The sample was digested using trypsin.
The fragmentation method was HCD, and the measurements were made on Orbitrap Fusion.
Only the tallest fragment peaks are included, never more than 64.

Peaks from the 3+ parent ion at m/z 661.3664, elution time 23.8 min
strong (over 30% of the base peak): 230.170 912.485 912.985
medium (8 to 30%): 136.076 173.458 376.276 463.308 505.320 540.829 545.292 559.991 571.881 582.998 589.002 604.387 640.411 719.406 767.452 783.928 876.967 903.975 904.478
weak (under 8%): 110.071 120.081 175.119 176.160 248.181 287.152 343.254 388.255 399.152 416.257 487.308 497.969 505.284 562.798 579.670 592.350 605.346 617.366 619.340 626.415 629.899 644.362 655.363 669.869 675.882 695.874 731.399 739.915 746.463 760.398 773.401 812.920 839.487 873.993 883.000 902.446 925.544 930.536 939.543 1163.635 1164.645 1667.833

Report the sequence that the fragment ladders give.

The uncharged mass of the precursor at m/z 661.3664 (3+) is 1981.077 Da.

Starting from water plus a proton (19.018), the y series reads from the C-terminus:
y1 376.276: +357.258 = K(+229.16)
y2 463.308: +87.032 = S
y3 592.350: +129.042 = E
Remainder from the last y ion to MH+: 1389.73 = an unassigned stretch

b series read N-terminus first; origin at a proton (1.007):
b2 545.292: +544.285 = possibly E + W, after taking off the terminal +229.16 (order not shown)
b3 644.362: +99.070 = V
b4 773.401: +129.039 = E
b5 902.446: +129.045 = E

b 902.446 plus y 592.350 differs from the neutral mass plus two protons by 488.30 = possibly K(+229.16) + M (order not shown)

From these steps alone: {544.285}VEE{488.30}ESK[+229.1629].

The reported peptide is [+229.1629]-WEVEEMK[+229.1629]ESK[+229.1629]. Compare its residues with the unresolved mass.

- [+229.1629]-WE: calculated 544.285, observed 544.285
- MK[+229.1629]: calculated 488.298, observed 488.30
Its calculated mass is 1981.080 Da, and the precursor gives 1981.077.

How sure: almost certain
Assignments:
| m/z | ion |
|---|---|
| 230.170 | whole tag |
| 376.276 | y1 |
| 388.255 | a1 |
| 463.308 | y2 |
| 540.829 | y5 2+ |
| 545.292 | b2 |
| 592.350 | y3 |
| 605.346 | y6 2+ |
| 644.362 | b3 |
| 655.363 | prec-H2O 3+ |
| 669.869 | y7 2+ |
| 695.874 | b7 2+ |
| 719.406 | y8 2+ |
| 760.398 | b8 2+ |
| 773.401 | b4 |
| 783.928 | y9 2+ |
| 902.446 | b5 |